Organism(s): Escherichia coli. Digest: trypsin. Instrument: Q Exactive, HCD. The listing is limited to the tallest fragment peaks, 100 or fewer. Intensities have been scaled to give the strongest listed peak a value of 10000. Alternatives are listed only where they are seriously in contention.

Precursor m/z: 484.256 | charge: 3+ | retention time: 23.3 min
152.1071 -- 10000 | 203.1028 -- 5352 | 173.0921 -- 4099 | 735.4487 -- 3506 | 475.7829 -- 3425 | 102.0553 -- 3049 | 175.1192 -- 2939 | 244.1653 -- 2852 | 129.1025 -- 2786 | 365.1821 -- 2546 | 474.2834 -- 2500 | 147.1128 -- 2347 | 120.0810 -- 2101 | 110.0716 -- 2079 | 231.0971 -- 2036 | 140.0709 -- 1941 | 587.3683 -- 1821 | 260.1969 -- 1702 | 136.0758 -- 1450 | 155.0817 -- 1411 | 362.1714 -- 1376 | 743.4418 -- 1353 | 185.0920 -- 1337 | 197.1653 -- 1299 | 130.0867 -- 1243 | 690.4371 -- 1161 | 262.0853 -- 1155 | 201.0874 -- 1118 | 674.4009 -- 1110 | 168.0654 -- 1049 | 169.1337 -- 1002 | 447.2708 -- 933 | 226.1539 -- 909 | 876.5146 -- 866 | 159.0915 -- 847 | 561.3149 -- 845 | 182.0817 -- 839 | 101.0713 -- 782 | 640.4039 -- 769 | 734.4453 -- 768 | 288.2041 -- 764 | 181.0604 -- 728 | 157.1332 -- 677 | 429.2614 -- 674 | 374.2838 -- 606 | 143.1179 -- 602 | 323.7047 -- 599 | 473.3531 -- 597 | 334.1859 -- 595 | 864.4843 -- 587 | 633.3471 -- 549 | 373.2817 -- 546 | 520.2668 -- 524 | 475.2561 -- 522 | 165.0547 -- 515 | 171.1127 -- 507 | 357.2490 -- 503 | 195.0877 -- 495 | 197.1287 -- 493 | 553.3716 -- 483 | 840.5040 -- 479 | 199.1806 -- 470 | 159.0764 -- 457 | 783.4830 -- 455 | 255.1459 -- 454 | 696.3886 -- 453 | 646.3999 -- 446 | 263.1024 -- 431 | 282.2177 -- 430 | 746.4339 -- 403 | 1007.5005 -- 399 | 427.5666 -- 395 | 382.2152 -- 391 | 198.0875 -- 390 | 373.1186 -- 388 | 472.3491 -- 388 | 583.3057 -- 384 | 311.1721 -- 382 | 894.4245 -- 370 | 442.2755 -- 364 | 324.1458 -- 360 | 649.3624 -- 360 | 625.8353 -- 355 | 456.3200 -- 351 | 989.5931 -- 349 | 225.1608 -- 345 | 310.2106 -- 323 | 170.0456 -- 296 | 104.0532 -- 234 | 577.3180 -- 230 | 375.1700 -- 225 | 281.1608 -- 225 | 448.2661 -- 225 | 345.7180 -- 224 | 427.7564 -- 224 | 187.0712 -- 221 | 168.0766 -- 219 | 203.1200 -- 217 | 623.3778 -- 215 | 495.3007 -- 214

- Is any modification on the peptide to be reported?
  Yes, the peptide has oxidation on M4 and crotonylation on K8.

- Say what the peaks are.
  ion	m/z
y1	147.11
y2	244.17
y3	357.25
y4	553.37
y5	690.44
y5++	345.72
y6	876.51
y7	989.59
y7++	495.30
y9++	625.84
b2	201.09
y1-H2O	129.10
y1-NH3	130.09
y2-H2O	226.15
a2	173.09
Imm-E	102.06
Imm-M	104.05
Imm-H	110.07
Imm-W	159.09

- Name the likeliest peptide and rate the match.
  AENM[Oxidation]LWHK[Crotonyl]LPK - firm, 99%